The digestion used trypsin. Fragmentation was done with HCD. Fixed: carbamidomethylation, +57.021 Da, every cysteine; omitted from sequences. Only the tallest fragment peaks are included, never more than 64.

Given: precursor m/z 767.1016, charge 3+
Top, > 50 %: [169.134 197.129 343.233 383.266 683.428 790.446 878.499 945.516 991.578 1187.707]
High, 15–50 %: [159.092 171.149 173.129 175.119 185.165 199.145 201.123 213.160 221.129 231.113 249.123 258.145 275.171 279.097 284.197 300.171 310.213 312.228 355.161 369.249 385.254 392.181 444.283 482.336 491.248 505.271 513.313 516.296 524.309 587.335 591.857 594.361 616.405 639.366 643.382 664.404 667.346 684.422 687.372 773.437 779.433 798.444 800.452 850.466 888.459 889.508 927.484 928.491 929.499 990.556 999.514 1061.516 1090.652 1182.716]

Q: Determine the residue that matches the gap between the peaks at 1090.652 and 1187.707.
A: Delta = 97.055; match: proline (P) (residue mass 97.053).

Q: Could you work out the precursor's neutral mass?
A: 2298.283 Da, found by subtracting 1.00728 from the m/z and multiplying the difference by 3.

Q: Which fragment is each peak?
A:
y_2+	275.171
y_5+	664.404
y_6+	779.433
y_7+	878.499
y_8+	991.578
y_9+	1090.652
y_10+	1187.707
y_10++	594.361
b_2+	199.145
b_3+	312.228
b_4+	383.266
b_5+	482.336
y_2-NH3+	258.145
a_2+	171.149
VIA internal	284.197
IPV internal	310.213
DYL internal	392.181
LVDY internal	491.248
PVLVD internal	524.309
PVLVDY internal	687.372

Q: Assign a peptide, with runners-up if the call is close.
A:
- VVIAVTDEDGIPVLVDYLIQK (99%)